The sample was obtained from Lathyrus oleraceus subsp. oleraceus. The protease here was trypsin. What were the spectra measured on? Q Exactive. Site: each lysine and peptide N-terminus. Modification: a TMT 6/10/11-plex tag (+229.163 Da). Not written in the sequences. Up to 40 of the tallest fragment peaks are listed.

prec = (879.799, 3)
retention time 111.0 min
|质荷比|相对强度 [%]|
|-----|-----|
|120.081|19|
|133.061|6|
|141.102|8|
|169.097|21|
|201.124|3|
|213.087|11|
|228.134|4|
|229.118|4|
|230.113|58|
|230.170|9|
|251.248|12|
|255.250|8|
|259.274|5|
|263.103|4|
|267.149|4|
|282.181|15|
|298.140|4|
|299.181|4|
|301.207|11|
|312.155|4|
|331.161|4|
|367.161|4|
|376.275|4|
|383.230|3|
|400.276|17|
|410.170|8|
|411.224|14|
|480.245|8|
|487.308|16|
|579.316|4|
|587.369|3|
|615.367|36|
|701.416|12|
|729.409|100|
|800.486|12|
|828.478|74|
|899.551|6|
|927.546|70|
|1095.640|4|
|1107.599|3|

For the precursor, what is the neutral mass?
The expression (m/z − 1.00728) × 3 evaluates to 2636.375 Da.

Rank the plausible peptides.
AVSQNVVPALESVFFDLNFTPN
Estimated probability: 99%

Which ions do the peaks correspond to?
b5 729.409
b6 828.478
b7 927.546
y2 230.113
b4 615.367
int PA 169.097
immonium F 120.081
b2 400.276
b3 487.308
int PAL 282.181
int PALE 411.224
a5 701.416
a6 800.486
b1 301.207
y2-NH3 213.087
whole tag 230.170
int FFD 410.170
int PA-CO 141.102
a7 899.551
y1 133.061
int LN 228.134
b9 1095.640
int FD 263.103
y3 331.161
int DL 229.118
int DL-CO 201.124
a4 587.369